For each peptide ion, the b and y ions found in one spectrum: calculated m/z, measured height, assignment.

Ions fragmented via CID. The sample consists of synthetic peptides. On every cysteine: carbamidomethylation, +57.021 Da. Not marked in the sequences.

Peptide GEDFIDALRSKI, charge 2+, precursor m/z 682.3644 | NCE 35
260.197 2 y2+
302.098 20 b3+
344.229 1 y6++
347.229 6 y3+
401.743 3 y7++
449.167 19 b4+
458.285 3 y8++
503.330 32 y4+
509.254 2 b9++
531.819 39 y9++
552.770 2 b10++
562.251 20 b5+
589.332 43 y10++
616.414 34 y5+
616.817 34 b11++
653.854 7 y11++
687.451 33 y6+
748.315 10 b7+
802.478 100 y7+
861.399 9 b8+
915.562 43 y8+
1017.500 34 b9+
1062.631 5 y9+
1104.532 14 b10+
1177.658 5 y10+
1232.627 3 b11+

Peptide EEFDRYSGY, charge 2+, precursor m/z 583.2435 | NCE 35
182.081 56 y1+
239.103 100 y2+
259.092 15 b2+
326.135 62 y3+
339.148 1 b5++
406.161 3 b3+
420.680 1 b6++
454.201 53 y7++
489.198 37 y4+
492.707 17 b8++
518.722 1 y8++
521.188 3 b4+
645.299 32 y5+
677.289 11 b5+
760.326 47 y6+
840.352 15 b6+
907.394 55 y7+
927.384 30 b7+
984.406 23 b8+
1036.437 1 y8+

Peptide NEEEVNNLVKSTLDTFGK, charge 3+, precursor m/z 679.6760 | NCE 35
204.134 1 y2+
244.093 8 b2+
284.142 1 y5++
340.684 1 y6++
351.203 2 y3+
373.135 4 b3+
391.208 1 y7++
434.724 1 y8++
452.250 5 y4+
498.772 8 y9++
502.178 4 b4+
548.306 3 y10++
567.277 7 y5+
585.293 1 b10++
601.246 2 b5+
628.810 1 b11++
661.869 9 y12++
680.361 1 y6+
715.289 1 b6+
718.891 13 y13++
735.875 1 b13++
768.425 17 y14++
781.409 2 y7+
793.389 1 b14++
829.332 1 b7+
832.946 32 y15++
868.441 4 y8+
897.468 100 y16++
917.447 2 b16++
942.416 1 b8+
945.958 2 b17++
961.989 3 y17++
996.536 1 y9+
1041.485 2 b9+
1095.604 1 y10+
1169.580 1 b10+
1208.688 1 y11+
1256.612 1 b11+
1322.731 1 y12+
1357.659 1 b12+

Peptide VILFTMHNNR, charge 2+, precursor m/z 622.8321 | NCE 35
175.119 2 y1+
213.160 11 b2+
289.162 3 y2+
326.244 19 b3+
336.156 2 y5++
386.680 9 y6++
403.205 16 y3+
460.214 33 y7++
473.312 4 b4+
516.756 100 y8++
535.776 1 b9++
540.264 41 y4+
573.298 17 y9++
574.360 7 b5+
671.304 30 y5+
705.400 3 b6+
772.352 55 y6+
842.459 9 b7+
919.420 68 y7+
956.502 3 b8+
1032.504 29 y8+
1070.545 3 b9+
1145.588 1 y9+

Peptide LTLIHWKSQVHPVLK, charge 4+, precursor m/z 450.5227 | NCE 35
147.113 1 y1+
180.136 1 y3++
198.464 1 y5+++
215.139 7 b2+
228.663 2 y4++
231.487 1 y6+++
260.197 1 y2+
274.173 1 y7+++
298.185 1 b7+++
303.184 1 y8+++
328.223 1 b3+
345.882 1 y9+++
346.726 1 y6++
359.265 3 y3+
369.882 1 b9+++
402.905 1 b10+++
407.908 4 y10+++
410.756 1 y7++
441.307 6 b4+
454.272 2 y8++
456.318 1 y4+
490.290 1 b8++
491.289 12 y12+++
513.965 1 b13+++
518.319 1 y9++
528.984 100 y13+++
551.659 2 b14+++
554.319 1 b9++
562.667 59 y14+++
578.366 1 b5+
593.377 1 y5+
603.853 1 b10++
611.359 3 y10++
672.383 3 b11++
679.888 5 y11++
692.445 1 y6+
720.909 1 b12++
736.430 1 y12++
764.445 1 b6+
770.443 1 b13++
820.504 1 y7+
843.496 1 y14++
892.540 1 b7+
907.536 1 y8+

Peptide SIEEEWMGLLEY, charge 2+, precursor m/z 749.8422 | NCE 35
311.124 10 y2+
330.166 7 b3+
424.208 35 y3+
459.209 16 b4+
537.292 11 y4+
588.251 75 b5+
594.313 66 y5+
725.354 87 y6+
774.330 58 b6+
905.371 44 b7+
911.433 100 y7+
962.392 7 b8+
1040.476 21 y8+
1075.476 67 b9+
1169.518 13 y9+
1188.561 37 b10+
1298.561 1 y10+
1317.603 36 b11+
1411.645 1 y11+